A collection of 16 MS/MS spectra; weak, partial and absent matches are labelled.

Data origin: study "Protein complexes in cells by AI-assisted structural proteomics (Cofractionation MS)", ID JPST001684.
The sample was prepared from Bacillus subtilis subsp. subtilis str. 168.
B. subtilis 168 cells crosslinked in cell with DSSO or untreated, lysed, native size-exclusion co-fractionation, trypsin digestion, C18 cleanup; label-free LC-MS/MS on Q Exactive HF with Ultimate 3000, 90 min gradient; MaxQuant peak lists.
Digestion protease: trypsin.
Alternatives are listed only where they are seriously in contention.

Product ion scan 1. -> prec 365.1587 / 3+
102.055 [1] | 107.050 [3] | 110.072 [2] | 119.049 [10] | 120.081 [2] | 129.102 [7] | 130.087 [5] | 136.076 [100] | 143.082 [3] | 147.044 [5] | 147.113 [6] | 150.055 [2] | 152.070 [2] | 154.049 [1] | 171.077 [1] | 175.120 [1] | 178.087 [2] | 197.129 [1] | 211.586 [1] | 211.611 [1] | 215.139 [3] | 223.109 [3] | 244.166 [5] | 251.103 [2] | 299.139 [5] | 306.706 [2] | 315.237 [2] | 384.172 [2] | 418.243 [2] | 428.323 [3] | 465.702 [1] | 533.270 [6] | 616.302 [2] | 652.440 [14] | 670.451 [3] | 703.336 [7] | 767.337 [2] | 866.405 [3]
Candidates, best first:
1) YYSM(+15.99)DRDK - 0.99
Molecular formula: C46H68N12O17S; Monoisotopic mass: 1092.4546 Da
Peaks accounted for:
129.102	y1-H2O
130.087	y1-NH3
136.076	immonium Y
147.113	y1
223.109	internal YS-CO
251.103	internal YS
299.139	a2
384.172	y6(2+)
418.243	y3
465.702	y7(2+)
533.270	y4
616.302	y5-CH4SO
703.336	y6-CH4SO
767.337	y6
866.405	y7-CH4SO

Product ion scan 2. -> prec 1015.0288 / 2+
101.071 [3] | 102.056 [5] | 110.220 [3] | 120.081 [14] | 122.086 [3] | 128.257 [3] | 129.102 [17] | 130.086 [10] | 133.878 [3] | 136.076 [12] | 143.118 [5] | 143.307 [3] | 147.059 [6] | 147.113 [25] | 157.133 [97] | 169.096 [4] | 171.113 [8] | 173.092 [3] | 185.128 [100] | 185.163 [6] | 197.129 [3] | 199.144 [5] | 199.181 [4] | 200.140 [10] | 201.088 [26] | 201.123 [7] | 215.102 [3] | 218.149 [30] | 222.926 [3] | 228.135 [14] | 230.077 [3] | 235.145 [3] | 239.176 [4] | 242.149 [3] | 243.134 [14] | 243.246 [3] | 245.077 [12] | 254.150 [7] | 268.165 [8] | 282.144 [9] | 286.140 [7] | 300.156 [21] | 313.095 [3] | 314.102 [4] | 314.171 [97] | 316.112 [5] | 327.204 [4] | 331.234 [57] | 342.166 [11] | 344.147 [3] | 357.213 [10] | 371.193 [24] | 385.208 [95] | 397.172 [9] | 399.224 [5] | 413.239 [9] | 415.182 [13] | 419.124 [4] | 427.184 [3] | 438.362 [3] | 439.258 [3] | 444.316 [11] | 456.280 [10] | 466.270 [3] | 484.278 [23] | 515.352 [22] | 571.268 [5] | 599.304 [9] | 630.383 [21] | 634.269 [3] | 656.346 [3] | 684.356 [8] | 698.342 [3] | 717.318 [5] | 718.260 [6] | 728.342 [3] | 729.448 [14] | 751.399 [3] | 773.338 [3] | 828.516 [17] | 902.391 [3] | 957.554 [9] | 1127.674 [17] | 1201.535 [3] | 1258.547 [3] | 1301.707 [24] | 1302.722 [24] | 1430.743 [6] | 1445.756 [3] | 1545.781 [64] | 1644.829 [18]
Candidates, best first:
1) AIEAVDEC[+71.0371]LGEVVDAILAK - 0.90
Peaks accounted for:
102.056	immonium E
129.102	y1-H2O
130.086	y1-NH3
143.118	internal AV-CO
147.113	y1
157.133	a2
171.113	internal AV
173.092	internal EA-CO
185.128	b2
199.144	internal VV
200.140	y2-H2O
201.088	internal EA
201.123	y2-NH3
215.102	internal VD
218.149	y2
243.134	internal IE
245.077	internal DE
282.144	internal EAV-H2O
286.140	internal AVD
300.156	internal EAV
314.171	b3
331.234	y3
344.147	internal VDE
357.213	a4
385.208	b4
399.224	internal LGEV
413.239	internal IEAV
415.182	internal EAVD
419.124	internal DEC[+71.0371]
444.316	y4
456.280	a5
466.270	b5-H2O
484.278	b5
515.352	y5
599.304	b6
630.383	y6
728.342	b7
729.448	y7
828.516	y8
902.391	b8
957.554	y9
1127.674	y11
1201.535	b11
1301.707	y12
1302.722	y12 M+1
1430.743	y13
1545.781	y14
1644.829	y15

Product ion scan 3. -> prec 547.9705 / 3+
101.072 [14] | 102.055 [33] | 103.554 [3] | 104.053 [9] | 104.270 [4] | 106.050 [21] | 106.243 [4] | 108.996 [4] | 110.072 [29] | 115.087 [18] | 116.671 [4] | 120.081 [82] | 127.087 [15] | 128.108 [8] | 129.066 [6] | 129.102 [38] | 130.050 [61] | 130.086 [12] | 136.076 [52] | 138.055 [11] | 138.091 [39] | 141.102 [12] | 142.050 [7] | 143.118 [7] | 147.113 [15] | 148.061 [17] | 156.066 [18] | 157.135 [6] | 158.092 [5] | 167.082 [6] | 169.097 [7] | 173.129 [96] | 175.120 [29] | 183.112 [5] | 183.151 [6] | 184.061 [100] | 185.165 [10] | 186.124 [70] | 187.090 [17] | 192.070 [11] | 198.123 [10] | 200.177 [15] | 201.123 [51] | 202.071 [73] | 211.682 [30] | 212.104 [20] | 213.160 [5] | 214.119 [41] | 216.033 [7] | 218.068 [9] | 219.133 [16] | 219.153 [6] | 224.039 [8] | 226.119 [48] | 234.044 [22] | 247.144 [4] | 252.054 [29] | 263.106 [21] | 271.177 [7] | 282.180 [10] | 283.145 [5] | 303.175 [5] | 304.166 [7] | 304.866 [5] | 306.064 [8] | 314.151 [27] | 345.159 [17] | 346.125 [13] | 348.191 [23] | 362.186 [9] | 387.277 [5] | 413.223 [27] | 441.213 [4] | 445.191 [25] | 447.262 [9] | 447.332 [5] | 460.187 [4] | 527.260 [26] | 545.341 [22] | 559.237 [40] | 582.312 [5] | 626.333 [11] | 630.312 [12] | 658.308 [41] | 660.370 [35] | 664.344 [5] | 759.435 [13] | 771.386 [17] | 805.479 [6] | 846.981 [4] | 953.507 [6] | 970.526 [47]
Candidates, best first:
1) TVFVPQPNVDSAVIR - 0.99
Molecular formula: C74H120N20O22; Monoisotopic mass: 1640.8886 Da
Peaks accounted for:
101.072	immonium Q
120.081	immonium F
158.092	y1-NH3
173.129	a2
175.120	y1
183.112	b2-H2O
201.123	b2
271.177	y2-NH3
348.191	b3
387.277	y3
447.262	b4
545.341	y5
660.370	y6
759.435	y7
953.507	y9-NH3
970.526	y9

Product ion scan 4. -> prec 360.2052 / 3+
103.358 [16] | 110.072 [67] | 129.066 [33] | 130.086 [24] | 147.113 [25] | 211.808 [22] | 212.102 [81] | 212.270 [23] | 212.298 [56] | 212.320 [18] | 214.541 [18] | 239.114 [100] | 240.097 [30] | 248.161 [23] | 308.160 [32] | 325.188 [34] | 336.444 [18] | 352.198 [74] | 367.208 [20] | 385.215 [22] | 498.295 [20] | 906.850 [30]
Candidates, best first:
1) QQLPNIHTK - 0.99
Molecular formula: C47H79N15O14; Monoisotopic mass: 1077.5931 Da
Peaks accounted for:
110.072	immonium H
130.086	y1-NH3
147.113	y1
212.102	internal PN
239.114	b2-H2O
240.097	b2-NH3
248.161	y2
325.188	internal LPN
352.198	b3-H2O
367.208	y3-H2O
385.215	y3
498.295	y4

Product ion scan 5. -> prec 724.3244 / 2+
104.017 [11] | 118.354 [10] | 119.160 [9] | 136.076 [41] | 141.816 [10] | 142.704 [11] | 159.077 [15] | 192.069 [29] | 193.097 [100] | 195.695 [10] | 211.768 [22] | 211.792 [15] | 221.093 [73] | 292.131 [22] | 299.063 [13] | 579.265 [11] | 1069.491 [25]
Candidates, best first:
1) GYASPYMITDSDK - 0.90
Molecular formula: C63H94N14O23S; Monoisotopic mass: 1446.6337 Da
Peaks accounted for:
136.076	immonium Y
159.077	internal AS
193.097	a2
221.093	b2
292.131	b3
1069.491	y9

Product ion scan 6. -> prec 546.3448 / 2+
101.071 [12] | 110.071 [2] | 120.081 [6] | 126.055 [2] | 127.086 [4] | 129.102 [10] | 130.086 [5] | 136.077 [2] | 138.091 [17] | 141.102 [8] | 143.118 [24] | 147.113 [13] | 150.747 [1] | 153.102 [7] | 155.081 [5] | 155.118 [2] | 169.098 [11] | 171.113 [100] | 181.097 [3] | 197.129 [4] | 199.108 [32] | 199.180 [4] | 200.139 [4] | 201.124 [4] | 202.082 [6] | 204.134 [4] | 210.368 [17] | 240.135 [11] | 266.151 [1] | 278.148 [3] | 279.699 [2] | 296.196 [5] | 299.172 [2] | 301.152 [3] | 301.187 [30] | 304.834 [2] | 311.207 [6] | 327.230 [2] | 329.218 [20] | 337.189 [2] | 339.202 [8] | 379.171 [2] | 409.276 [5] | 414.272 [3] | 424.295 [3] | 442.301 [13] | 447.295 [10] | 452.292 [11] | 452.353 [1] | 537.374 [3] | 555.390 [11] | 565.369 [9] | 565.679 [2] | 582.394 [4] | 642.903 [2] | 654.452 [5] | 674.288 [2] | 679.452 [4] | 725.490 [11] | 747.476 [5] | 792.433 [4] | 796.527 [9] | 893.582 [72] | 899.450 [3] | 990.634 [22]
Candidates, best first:
1) KAGIIVSIYK - 0.90
Molecular formula: C52H90N12O13; Monoisotopic mass: 1090.6750 Da
Peaks accounted for:
129.102	y1-H2O
130.086	y1-NH3
136.077	immonium Y
147.113	y1
200.139	b2
240.135	b3-NH3
565.369	b6-NH3
582.394	b6

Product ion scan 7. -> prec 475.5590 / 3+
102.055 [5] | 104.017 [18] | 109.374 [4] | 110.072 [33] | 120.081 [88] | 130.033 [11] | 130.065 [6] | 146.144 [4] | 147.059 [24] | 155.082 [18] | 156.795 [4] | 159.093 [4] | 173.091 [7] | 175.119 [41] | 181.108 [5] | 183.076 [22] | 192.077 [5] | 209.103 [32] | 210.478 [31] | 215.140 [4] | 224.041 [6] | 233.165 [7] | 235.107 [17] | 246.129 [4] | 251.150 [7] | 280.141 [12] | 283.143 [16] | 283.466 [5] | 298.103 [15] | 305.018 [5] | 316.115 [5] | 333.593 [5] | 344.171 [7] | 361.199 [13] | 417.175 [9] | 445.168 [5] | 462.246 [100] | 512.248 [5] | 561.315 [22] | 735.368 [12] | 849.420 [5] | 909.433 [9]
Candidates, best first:
1) EADFINC[+71.0371]VTWR - 0.90
Peaks accounted for:
102.055	a1
120.081	immonium F
159.093	immonium W
173.091	a2
175.119	y1
183.076	b2-H2O
298.103	b3-H2O
316.115	b3
344.171	y2-NH3
361.199	y2
445.168	b4-H2O
462.246	y3
561.315	y4
735.368	y5

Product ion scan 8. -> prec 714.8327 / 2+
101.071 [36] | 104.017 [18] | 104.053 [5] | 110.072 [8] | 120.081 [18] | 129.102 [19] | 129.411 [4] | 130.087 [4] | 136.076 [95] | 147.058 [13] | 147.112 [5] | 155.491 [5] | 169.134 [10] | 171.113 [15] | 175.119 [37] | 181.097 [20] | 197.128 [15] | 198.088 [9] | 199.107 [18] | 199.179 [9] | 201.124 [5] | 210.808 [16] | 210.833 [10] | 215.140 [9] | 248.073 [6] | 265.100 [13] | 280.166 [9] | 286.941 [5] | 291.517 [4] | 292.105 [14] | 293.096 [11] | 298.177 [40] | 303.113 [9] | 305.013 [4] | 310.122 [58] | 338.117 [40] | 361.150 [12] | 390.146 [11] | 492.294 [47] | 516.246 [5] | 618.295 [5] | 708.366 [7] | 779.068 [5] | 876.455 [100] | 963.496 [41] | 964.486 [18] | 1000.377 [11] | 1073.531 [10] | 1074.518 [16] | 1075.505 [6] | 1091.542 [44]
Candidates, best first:
1) YC[+71.0371]QSPATDGLFR - 0.90
Peaks accounted for:
101.071	immonium Q
120.081	immonium F
136.076	immonium Y
171.113	internal GL
175.119	y1
303.113	internal C[+71.0371]Q
310.122	a2
338.117	b2
390.146	internal C[+71.0371]QS
492.294	y4
708.366	y6
876.455	y8
963.496	y9
1073.531	y10-H2O
1074.518	y10-NH3
1091.542	y10

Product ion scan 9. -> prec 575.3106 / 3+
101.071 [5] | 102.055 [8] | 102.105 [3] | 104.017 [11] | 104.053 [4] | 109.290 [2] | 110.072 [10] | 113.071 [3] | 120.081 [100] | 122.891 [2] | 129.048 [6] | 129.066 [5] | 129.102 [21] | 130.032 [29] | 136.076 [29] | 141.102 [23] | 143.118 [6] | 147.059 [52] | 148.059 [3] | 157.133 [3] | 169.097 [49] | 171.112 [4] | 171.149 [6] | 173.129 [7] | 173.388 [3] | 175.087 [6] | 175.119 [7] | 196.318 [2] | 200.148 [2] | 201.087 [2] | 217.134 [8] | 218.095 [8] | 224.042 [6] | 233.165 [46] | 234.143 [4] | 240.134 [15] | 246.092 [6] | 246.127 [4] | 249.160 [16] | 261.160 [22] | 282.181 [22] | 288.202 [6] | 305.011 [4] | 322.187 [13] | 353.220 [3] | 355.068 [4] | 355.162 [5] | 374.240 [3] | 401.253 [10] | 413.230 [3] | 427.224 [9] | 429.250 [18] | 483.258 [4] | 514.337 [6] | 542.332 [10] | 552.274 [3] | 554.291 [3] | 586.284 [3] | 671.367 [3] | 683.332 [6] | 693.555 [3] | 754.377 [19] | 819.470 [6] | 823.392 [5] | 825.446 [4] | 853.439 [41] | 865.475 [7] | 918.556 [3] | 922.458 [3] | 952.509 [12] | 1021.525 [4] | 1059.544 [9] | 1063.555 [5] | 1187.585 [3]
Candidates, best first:
1) FLYIQGHLSITEFR - 0.90
Molecular formula: C82H122N20O21; Monoisotopic mass: 1722.9093 Da
Peaks accounted for:
101.071	immonium Q
102.055	immonium E
110.072	immonium H
120.081	immonium F
136.076	immonium Y
175.119	y1
233.165	a2
261.160	b2
322.187	y2
552.274	y4
865.475	y7
1059.544	b9

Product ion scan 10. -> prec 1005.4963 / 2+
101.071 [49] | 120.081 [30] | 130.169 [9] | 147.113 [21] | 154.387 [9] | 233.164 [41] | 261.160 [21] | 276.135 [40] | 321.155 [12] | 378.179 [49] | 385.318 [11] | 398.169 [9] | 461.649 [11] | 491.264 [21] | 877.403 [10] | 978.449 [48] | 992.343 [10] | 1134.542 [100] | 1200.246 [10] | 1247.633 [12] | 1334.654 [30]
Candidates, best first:
1) IFQGTESLGVTEEQIGC[+71.0371]K - 0.90
Peaks accounted for:
101.071	immonium Q
120.081	immonium F
147.113	y1
233.164	a2
261.160	b2
276.135	internal FQ
321.155	y2
378.179	y3
491.264	y4
877.403	y7
978.449	y8
1134.542	y10
1247.633	y11
1334.654	y12

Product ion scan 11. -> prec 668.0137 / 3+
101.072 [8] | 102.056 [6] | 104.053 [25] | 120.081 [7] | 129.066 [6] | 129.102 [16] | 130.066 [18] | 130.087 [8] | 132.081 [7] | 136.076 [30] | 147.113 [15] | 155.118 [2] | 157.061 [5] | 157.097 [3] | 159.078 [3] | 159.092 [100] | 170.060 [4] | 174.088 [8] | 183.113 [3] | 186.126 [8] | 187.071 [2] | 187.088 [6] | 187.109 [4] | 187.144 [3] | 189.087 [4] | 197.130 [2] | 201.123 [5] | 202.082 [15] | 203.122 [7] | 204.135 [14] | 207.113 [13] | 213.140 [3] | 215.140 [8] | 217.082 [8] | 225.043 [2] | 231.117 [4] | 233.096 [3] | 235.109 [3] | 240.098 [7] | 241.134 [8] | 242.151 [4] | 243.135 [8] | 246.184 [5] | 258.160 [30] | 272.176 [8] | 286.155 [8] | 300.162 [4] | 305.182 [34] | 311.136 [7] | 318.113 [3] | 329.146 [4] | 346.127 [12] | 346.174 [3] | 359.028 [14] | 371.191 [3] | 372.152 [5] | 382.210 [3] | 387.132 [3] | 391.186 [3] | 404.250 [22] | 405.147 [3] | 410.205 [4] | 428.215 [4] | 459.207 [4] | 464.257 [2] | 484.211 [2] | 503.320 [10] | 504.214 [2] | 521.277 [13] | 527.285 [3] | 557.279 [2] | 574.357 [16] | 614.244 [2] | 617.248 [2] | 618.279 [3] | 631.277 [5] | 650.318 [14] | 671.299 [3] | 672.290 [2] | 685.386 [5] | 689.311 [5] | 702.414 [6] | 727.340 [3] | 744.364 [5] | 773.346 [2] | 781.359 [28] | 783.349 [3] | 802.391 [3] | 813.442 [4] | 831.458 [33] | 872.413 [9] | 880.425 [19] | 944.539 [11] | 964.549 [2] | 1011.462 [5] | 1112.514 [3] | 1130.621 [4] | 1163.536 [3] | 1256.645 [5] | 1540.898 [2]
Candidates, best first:
1) WVSEELQWIEQAVVTGK - 0.99
Molecular formula: C92H140N22O28; Monoisotopic mass: 2001.0207 Da
Peaks accounted for:
101.072	immonium Q
102.056	immonium E
129.102	y1-H2O
130.087	y1-NH3
147.113	y1
159.078	internal TG
159.092	immonium W
183.113	internal VT-H2O
187.109	y2-NH3
189.087	internal SE-CO
201.123	internal VT
204.135	y2
215.140	internal EL-CO
217.082	internal SE
242.151	internal LQ
243.135	internal EL
258.160	a2
286.155	b2
305.182	y3
311.136	internal EQA-H2O
329.146	internal EQA
346.127	internal SEE
371.191	internal ELQ
404.250	y4
428.215	internal EQAV
459.207	internal SEEL
464.257	y9-NH3(2+)
503.320	y5
574.357	y6
631.277	b5
685.386	y7-NH3
702.414	y7
744.364	b6
813.442	y8-H2O
831.458	y8
872.413	b7
944.539	y9
1130.621	y10

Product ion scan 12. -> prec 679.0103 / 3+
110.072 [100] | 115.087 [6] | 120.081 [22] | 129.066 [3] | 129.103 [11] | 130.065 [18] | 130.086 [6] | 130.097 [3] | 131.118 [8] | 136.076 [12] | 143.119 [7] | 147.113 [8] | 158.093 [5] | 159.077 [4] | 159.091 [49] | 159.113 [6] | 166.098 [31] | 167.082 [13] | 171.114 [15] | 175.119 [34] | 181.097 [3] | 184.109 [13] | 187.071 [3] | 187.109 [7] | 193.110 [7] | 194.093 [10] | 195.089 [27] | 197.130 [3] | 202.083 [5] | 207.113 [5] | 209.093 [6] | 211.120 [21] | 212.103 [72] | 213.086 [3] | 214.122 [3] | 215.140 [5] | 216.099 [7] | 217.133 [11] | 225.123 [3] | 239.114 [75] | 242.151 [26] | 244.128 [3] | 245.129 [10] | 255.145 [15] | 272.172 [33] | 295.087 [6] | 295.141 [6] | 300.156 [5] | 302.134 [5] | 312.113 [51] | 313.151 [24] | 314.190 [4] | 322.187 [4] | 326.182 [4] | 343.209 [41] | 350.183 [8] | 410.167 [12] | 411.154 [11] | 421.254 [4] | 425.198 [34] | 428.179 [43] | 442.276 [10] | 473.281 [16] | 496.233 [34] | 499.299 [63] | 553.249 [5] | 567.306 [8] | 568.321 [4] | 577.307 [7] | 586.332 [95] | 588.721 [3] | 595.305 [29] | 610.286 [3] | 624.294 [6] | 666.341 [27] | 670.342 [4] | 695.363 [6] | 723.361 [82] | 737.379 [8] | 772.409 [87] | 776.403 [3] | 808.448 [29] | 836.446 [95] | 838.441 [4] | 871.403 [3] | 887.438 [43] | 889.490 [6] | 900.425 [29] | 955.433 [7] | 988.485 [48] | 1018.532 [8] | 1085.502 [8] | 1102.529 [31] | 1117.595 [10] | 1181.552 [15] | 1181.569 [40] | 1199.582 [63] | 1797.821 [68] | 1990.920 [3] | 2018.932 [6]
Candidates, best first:
1) C[+71.0371]HLAVAGLPNTDWSGVAPR - 0.90
Peaks accounted for:
110.072	immonium H
129.066	internal AG
143.119	internal AV-CO
158.093	y1-NH3
159.091	immonium W
171.114	internal AV
175.119	y1
184.109	internal PN-CO
212.103	internal PN
216.099	internal NT
242.151	internal AVA
244.128	internal SGV
255.145	y2-NH3
272.172	y2
295.141	internal PNT-H2O
312.113	b2
313.151	internal PNT
322.187	internal HLA
326.182	y3-NH3
343.209	y3
421.254	internal HLAV
425.198	b3
428.179	internal PNTD
442.276	y4
496.233	b4
499.299	y5
567.306	a5
568.321	y6-H2O
586.332	y6
595.305	b5
666.341	b6
695.363	a7
723.361	b7
772.409	y7
808.448	a8
836.446	b8
887.438	y8
988.485	y9
1085.502	y10-NH3
1102.529	y10
1181.569	y11-H2O
1199.582	y11

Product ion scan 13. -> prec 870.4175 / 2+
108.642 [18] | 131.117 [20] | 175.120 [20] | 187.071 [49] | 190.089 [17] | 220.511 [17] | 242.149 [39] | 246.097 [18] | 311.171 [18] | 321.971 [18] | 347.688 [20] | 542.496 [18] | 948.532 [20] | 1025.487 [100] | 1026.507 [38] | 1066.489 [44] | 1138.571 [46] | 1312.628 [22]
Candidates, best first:
1) GELQC[+71.0371]IGATTLDEYR - 0.90
Peaks accounted for:
175.120	y1
187.071	b2
242.149	internal LQ
1025.487	y9
1138.571	y10
1312.628	y11

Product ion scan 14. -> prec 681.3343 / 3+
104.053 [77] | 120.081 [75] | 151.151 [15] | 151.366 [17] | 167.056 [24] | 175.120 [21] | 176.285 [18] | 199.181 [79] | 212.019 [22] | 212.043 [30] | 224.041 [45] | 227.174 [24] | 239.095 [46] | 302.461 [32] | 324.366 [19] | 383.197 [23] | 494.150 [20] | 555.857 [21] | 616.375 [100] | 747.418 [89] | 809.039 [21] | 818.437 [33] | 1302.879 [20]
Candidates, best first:
1) IIFAC[+71.0371]DAGMGSSAMGASILR - 0.60
2) anything else - 0.40
Peaks accounted for:
104.053	immonium M
120.081	immonium F
175.120	y1
199.181	a2
227.174	b2
616.375	y6
747.418	y7

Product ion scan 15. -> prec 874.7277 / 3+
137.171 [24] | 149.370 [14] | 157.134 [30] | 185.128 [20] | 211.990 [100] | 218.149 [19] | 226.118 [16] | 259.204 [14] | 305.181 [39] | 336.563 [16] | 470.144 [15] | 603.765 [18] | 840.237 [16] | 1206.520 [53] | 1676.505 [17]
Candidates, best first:
1) ALDQANAM(+15.99)AELNSAPQDDM(+15.99)ADLSAK - 0.60
2) anything else - 0.40
Peaks accounted for:
157.134	a2
185.128	b2
218.149	y2
226.118	internal PQ
305.181	y3
603.765	y11(2+)
1206.520	y11

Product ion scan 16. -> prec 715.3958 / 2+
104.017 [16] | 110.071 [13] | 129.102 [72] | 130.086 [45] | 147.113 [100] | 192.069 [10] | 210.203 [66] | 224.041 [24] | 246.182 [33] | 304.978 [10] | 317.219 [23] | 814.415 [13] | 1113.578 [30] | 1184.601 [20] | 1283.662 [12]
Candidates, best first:
1) AMLRGVDALADAVK - 0.90
Molecular formula: C61H108N18O19S; Monoisotopic mass: 1428.7759 Da
Peaks accounted for:
129.102	y1-H2O
130.086	y1-NH3
147.113	y1
246.182	y2
317.219	y3
814.415	b8
1113.578	b11
1184.601	b12
1283.662	b13